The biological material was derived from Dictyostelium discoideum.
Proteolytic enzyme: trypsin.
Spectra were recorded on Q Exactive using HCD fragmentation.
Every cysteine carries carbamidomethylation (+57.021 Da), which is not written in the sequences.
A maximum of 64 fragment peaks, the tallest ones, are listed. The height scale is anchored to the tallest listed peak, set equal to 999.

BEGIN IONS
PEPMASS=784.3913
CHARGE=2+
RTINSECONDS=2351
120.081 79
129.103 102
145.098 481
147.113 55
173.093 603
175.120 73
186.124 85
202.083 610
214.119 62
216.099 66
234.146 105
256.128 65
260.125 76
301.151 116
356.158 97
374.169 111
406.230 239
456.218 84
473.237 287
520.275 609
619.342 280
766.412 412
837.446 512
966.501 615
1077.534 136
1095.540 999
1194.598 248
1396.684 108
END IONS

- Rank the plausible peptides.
  1) TASNVEEAFVNTASK 0.99

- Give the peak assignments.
  immonium F	120.08
y1-H2O	129.10
a2	145.10
y1	147.11
b2	173.09
int(NV-CO)	186.12
int(SN)	202.08
int(NV)	214.12
int(NT)	216.10
y2	234.15
b3	260.13
int(SNV)	301.15
b4-H2O	356.16
b4	374.17
y4	406.23
b5	473.24
y5	520.28
y6	619.34
y7	766.41
y8	837.45
y9	966.50
y10-H2O	1077.53
y10	1095.54
y11	1194.60

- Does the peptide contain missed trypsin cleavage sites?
  No site was missed.